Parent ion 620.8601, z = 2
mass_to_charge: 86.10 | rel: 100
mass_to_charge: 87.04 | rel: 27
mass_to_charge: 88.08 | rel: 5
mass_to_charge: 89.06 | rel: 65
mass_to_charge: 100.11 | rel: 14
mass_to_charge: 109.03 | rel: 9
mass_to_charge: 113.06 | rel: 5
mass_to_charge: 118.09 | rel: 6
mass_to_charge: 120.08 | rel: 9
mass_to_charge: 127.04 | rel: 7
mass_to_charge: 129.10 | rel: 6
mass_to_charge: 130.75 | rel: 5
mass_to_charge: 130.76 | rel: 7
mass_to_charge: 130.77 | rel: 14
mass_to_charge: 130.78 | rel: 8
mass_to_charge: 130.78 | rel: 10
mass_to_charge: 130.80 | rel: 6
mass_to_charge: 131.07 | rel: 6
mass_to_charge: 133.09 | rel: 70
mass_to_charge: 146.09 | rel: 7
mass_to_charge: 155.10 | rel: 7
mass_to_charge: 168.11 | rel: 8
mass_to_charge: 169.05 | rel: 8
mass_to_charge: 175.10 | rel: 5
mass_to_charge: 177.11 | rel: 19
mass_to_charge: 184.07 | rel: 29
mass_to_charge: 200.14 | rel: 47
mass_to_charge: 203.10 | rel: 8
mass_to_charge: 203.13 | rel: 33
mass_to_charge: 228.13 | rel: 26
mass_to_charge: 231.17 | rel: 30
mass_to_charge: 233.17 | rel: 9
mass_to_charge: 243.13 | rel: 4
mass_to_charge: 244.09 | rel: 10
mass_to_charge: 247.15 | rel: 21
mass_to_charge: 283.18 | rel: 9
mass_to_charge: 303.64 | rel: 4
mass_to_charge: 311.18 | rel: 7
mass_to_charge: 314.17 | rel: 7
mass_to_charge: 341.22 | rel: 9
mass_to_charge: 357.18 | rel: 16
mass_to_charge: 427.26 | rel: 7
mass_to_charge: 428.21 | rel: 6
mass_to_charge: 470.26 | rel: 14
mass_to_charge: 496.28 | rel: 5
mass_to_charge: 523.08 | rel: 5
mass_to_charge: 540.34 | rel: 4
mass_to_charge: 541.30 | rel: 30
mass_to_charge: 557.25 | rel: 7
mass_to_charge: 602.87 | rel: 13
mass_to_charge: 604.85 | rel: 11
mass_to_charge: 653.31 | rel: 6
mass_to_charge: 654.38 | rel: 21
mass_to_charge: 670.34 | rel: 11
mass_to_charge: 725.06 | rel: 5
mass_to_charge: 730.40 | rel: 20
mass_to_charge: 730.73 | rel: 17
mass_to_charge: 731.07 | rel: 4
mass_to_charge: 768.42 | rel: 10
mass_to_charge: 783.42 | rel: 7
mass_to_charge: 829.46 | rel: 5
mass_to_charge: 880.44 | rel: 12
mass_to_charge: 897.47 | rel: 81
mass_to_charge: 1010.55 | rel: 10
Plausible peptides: {"NIIEAINELLV": 0.99}
Mods: none
Precursor error: -1.5 ppm
Matched intensity: 43%
Backbone bonds with an ion: 9 of 10
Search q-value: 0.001
Protein match: Translation initiation factor eIF2B subunit beta (EIF2B2, P49770)
Neutral mass: 1239.706 Da
Stretches of unproven order: N1-I2
Peak assignments: 86.10 imm(L/I); 897.47 b_8; 200.14 a_2; 541.30 b_5; 231.17 y_2; 228.13 b_2; 654.38 b_6; 357.18 int INE; 470.26 b_4; 880.44 b_8-NH3; 768.42 b_7; 1010.55 b_9; 341.22 b_3; 314.17 int IEA; 427.26 int IIEA; 428.21 int EAIN; 118.09 y_1

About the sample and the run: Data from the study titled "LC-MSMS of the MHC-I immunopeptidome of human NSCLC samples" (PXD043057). The sample was prepared from Homo sapiens. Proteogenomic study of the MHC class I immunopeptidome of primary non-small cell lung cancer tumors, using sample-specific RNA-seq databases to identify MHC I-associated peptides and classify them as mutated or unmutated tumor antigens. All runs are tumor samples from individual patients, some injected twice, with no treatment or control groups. Recorded for this sample: material: lung tumor tissue; clinical group: non-small cell lung carcinoma; extract: MHC class I immunoprecipitation (W6/32), eluted peptides. Peptides analyzed as is, no protease digest. The mass spectrometer used for acquisition was orbitrap.